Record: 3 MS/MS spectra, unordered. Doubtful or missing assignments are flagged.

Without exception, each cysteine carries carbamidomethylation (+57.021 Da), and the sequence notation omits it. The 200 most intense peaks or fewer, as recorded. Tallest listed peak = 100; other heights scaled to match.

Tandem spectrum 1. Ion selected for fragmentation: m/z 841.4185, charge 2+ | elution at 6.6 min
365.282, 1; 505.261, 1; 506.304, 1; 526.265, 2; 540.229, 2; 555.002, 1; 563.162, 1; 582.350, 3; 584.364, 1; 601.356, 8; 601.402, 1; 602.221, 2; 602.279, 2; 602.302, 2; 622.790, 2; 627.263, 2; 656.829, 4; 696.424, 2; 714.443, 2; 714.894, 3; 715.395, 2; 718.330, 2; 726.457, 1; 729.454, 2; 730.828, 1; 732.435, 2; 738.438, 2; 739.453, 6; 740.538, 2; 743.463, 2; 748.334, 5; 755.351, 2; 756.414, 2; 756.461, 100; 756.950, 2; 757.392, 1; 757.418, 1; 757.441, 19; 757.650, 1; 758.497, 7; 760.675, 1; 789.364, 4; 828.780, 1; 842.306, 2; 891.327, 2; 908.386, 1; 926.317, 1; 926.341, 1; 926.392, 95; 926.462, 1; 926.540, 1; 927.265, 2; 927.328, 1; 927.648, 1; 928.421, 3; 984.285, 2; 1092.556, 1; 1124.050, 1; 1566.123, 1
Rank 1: no confident match

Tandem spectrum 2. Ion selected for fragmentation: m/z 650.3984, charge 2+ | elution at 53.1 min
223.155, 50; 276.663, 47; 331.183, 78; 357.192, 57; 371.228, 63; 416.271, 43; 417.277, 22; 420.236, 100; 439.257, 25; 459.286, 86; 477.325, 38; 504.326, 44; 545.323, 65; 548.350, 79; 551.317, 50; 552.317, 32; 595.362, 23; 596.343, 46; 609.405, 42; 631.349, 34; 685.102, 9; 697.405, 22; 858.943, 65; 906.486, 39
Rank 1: TLIPNGRFLLR
Chance of being right: 0.55
Close rivals: none
Peak assignments: 548.35 y4 | 596.34 b6

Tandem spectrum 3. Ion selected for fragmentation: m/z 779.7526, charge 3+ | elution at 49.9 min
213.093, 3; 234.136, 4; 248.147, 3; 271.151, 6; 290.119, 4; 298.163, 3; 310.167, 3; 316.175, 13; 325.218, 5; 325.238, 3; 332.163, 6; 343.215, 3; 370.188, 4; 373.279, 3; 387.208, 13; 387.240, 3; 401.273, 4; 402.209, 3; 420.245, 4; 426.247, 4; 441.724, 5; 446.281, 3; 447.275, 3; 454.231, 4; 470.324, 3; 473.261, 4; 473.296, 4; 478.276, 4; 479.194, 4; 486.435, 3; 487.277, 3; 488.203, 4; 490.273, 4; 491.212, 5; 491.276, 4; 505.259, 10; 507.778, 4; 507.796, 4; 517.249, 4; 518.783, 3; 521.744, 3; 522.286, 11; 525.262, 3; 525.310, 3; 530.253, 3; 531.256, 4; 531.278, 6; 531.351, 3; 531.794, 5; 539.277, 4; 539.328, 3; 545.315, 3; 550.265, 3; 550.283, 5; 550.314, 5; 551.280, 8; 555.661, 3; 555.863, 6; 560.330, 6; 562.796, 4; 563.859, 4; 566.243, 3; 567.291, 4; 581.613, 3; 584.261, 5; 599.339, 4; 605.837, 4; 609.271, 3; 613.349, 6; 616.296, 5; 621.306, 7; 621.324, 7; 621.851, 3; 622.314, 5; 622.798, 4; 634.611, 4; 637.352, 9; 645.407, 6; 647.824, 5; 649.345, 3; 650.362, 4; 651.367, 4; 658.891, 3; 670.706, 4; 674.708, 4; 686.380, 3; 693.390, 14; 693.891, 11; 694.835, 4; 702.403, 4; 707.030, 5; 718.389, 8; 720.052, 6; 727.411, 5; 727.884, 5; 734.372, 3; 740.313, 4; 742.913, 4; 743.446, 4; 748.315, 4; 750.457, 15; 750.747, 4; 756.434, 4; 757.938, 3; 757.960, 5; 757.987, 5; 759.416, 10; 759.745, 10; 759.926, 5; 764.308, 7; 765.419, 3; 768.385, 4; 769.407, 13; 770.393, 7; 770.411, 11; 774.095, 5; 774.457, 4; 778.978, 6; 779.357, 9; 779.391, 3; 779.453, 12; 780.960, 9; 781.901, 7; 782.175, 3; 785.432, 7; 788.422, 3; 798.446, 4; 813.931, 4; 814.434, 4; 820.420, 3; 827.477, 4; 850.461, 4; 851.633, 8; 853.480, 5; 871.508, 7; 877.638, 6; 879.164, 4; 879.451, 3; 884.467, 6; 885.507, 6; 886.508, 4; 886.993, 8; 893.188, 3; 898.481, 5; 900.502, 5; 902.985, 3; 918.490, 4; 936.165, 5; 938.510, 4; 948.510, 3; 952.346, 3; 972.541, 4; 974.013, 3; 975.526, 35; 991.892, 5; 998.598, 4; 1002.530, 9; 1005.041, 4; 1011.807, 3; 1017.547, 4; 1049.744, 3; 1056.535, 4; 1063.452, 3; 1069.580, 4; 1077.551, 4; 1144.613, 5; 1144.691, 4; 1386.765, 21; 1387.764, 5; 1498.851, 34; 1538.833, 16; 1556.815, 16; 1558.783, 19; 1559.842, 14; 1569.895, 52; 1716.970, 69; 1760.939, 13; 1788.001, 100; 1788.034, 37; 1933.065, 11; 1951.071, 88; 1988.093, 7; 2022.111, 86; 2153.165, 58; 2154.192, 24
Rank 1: none found

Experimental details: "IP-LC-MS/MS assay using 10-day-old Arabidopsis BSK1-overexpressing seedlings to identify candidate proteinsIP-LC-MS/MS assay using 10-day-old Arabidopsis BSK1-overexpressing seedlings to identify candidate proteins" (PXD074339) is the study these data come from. Sampled organism(s): Arabidopsis thaliana. Experimental condition: material: seedlings; time: 10 days; extract: anti-GFP immunoprecipitation. The peptides come from proteins digested with trypsin. Instrument: timsTOF Pro (fragmentation by CID).